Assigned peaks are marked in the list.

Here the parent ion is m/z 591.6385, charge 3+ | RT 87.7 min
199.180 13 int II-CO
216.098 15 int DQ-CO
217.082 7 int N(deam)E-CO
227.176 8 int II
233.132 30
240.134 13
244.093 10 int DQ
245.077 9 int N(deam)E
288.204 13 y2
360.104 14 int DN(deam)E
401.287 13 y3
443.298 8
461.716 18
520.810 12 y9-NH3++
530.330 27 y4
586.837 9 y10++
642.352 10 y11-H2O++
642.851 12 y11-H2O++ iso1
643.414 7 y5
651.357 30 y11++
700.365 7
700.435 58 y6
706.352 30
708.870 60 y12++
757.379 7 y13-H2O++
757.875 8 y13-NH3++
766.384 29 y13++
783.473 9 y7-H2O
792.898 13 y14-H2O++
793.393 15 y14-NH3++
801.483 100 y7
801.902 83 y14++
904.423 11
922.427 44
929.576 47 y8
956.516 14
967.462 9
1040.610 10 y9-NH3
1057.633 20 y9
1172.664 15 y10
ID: AVADN(deam)EDQKTGIEIIR, 0.99
Precursor error: -0.9 ppm; Share of listed intensity explained: 79%; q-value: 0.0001; Protein match: Chaperonin GroEL (groEL, Q8KF02); Taxon: Chlorobaculum tepidum; Measured neutral mass: 1771.894 Da

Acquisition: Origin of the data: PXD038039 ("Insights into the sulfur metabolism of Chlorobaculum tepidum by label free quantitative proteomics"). Origin (species): Chlorobaculum tepidum TLS. Recorded for this sample: material: whole cell lysate; time: 40 hours post incubation. Protease: trypsin. Fragmentation technique: HCD.